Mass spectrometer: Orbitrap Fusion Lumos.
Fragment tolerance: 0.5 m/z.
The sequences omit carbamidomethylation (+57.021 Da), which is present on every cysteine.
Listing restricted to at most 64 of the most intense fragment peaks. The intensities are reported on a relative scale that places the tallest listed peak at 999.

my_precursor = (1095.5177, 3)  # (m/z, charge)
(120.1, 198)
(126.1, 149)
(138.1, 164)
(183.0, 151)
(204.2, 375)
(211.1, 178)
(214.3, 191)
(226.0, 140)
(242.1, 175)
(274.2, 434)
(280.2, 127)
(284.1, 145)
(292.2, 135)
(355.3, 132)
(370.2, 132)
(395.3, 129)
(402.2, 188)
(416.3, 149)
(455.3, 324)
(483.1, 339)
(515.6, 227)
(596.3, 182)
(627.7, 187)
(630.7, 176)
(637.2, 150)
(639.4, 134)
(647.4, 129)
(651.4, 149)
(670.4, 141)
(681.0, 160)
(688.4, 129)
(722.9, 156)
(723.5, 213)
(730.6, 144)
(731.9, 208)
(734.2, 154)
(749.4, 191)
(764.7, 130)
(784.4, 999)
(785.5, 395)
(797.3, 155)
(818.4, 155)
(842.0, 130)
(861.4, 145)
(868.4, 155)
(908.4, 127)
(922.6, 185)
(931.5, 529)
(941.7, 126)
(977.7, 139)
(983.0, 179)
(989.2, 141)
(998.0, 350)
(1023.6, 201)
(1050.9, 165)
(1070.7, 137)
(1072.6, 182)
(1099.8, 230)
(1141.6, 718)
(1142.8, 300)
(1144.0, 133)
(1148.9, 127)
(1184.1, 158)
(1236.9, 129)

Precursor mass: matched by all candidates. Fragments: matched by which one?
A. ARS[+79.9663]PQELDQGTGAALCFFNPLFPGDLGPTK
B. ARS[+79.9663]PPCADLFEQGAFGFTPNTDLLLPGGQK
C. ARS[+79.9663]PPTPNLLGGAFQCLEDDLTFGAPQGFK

Candidate A.

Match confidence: 98%
Labelled peaks:
120.1,imm. F
211.1,b2-NH3
395.3,b3
402.2,y4
647.4,b13-H3PO4++
651.4,b6-H3PO4
670.4,y7-NH3
731.9,b14++
749.4,b6
784.4,y8
785.5,y8 M+1
868.4,b16++
931.5,y9
983.0,y18++
1023.6,b19-H3PO4++
1141.6,y11
1142.8,y11 M+1